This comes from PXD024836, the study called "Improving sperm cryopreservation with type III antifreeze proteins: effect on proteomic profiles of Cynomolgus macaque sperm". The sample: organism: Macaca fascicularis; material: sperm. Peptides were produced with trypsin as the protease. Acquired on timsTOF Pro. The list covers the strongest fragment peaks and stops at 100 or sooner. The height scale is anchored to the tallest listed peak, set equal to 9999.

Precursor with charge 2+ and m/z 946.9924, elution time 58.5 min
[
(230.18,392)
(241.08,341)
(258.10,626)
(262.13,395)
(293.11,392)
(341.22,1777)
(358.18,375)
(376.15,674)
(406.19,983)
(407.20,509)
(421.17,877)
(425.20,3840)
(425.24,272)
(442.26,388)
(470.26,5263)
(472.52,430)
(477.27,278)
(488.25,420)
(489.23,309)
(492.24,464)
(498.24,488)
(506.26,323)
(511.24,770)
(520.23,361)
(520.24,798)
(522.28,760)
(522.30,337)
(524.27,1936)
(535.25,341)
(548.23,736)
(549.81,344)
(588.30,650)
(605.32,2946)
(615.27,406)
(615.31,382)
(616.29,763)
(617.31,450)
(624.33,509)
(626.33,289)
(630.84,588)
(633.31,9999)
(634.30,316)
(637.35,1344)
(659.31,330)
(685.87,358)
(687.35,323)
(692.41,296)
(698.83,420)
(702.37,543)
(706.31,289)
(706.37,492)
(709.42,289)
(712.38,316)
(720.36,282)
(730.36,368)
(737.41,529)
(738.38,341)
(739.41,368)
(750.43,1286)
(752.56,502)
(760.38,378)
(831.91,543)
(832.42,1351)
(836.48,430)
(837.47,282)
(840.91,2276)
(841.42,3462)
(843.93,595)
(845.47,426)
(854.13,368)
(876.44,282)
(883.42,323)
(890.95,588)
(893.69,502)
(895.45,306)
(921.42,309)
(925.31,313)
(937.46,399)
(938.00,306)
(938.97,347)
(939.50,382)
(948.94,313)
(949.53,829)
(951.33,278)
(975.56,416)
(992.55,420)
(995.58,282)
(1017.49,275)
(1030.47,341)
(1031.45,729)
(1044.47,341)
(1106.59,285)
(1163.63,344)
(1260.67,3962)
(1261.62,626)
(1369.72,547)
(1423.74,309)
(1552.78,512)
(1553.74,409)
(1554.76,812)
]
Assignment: IVQEYPGNELLLVYDK, 99%
Modified residues: none | Formula: C88H137N19O27 | Calculated monoisotopic mass: 1891.9931 Da | Precursor error: -12.1 ppm | Cleavages seen: 13 of 15 | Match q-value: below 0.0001
Matched peaks: 258.10 -> QE internal, 262.13 -> y2, 293.11 -> EY internal, 341.22 -> b3, 421.17 -> QEY internal, 425.20 -> y3, 442.26 -> a4, 470.26 -> b4, 506.26 -> y4-H2O, 524.27 -> y4, 605.32 -> a5, 615.31 -> b5-H2O, 616.29 -> b5-NH3, 624.33 -> PGNELL internal, 630.84 -> y11(2+), 633.31 -> b5, 637.35 -> y5, 702.37 -> a6, 712.38 -> y12(2+), 730.36 -> b6, 750.43 -> y6, 831.91 -> y14-H2O(2+), 832.42 -> y14-NH3(2+), 840.91 -> y14(2+), 883.42 -> b8-H2O, 938.00 -> p-H2O(2+), 992.55 -> y8, 1030.47 -> b9, 1106.59 -> y9, 1163.63 -> y10, 1260.67 -> y11, 1369.72 -> b12, 1423.74 -> y12, 1552.78 -> y13